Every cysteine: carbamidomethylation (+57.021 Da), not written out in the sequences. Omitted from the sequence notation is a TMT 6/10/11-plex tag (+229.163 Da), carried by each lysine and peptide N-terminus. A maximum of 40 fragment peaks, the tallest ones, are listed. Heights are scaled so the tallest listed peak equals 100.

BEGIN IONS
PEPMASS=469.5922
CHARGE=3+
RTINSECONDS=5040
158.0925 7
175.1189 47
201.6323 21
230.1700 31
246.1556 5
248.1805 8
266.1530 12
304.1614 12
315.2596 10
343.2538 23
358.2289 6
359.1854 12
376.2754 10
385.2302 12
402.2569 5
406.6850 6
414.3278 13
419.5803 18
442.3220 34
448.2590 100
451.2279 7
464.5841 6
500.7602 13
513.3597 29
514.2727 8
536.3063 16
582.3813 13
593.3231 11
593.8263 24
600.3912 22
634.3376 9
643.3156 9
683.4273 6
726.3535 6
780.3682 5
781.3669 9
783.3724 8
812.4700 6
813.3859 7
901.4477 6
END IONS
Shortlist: {"LVASM[+15.9949]EEARR": "very high, 99%"}
Modified residues: oxidation on M5
Elemental formula: C55[13C]4H104N17[15N]O19S
Error: -0.2 ppm
Explained intensity: 68%
Cleavages seen: 7 of 9
Species: Homo sapiens
Measured neutral mass: 1405.755 Da
Residues whose order the peaks leave open: M5-E6, A8-R9
What each peak is: 175.1189 [y1]; 402.2569 [y3]; 201.6323 [y3++]; 266.1530 [y4++]; 343.2538 [b1]; 442.3220 [b2]; 513.3597 [b3]; 600.3912 [b4]; 158.0925 [y1-NH3]; 385.2302 [y3-NH3]; 514.2727 [y4-NH3]; 643.3156 [y5-NH3]; 901.4477 [y8-CH4SO]; 582.3813 [b4-H2O]; 683.4273 [b5-CH4SO]; 812.4700 [b6-CH4SO]; 315.2596 [a1]; 414.3278 [a2]; 448.2590 [precursor-CH4SO+++]; 230.1700 [cleaved tag]

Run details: The biological material was derived from Homo sapiens. Digestion was done with trypsin. For these measurements the instrument was Q Exactive and fragmentation was done by HCD.